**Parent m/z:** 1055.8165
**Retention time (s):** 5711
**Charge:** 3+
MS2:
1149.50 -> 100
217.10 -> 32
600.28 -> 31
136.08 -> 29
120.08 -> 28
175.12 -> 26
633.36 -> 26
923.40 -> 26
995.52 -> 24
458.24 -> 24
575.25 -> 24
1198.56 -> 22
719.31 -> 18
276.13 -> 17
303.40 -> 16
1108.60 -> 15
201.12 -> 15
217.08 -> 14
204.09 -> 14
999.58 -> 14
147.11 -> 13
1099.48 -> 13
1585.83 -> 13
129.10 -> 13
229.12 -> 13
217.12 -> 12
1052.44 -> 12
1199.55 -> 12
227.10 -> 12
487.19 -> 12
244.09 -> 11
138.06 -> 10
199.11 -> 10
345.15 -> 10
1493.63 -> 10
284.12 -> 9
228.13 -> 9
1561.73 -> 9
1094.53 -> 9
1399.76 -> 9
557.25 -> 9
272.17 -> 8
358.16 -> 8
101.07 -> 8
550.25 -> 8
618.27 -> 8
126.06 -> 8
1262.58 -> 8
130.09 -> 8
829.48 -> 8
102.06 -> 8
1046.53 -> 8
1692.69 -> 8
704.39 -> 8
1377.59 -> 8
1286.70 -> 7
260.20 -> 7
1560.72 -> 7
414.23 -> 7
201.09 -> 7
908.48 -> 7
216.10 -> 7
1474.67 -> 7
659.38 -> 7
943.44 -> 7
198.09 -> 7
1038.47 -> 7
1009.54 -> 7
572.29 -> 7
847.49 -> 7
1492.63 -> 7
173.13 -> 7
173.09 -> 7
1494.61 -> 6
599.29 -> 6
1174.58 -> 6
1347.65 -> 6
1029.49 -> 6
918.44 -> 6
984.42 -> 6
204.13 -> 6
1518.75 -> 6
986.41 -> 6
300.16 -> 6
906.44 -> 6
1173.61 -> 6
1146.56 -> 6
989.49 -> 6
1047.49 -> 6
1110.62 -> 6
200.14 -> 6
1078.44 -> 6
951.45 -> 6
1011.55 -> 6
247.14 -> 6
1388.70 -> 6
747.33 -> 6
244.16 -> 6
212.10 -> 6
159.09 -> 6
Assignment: YEGHIPC(cam)ELVFQSIDDLPEGFTC(cam)PADR, confident
Elemental formula: C139H205N35O46S2; Calculated mass: 3164.4219 Da; Error: +1.8 ppm; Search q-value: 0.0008; Order not shown by the fragments: Y1-H4, P6-E8, F11-S13, G20-F21, P24-D26
Peak identities: imm. Q at 101.07, imm. E at 102.06, imm. F at 120.08, imm. Y at 136.08, y1 at 175.12, PEG internal at 284.12, y4 at 458.24, b4 at 487.19, b9²⁺ at 550.25, y10²⁺ at 575.25, b5 at 600.28, y5 at 618.27, y6 at 719.31, y8 at 923.40, b16-H2O²⁺ at 943.44, b8 at 986.41, y9 at 1052.44, b9 at 1099.48, y10 at 1149.50, b10 at 1198.56, y11 at 1262.58, y12 at 1377.59, y13 at 1492.63, y13 isotope at 1493.63, b13 at 1560.72, b13 isotope at 1561.73

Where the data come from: The digesting enzyme was trypsin. Dissociation method: HCD.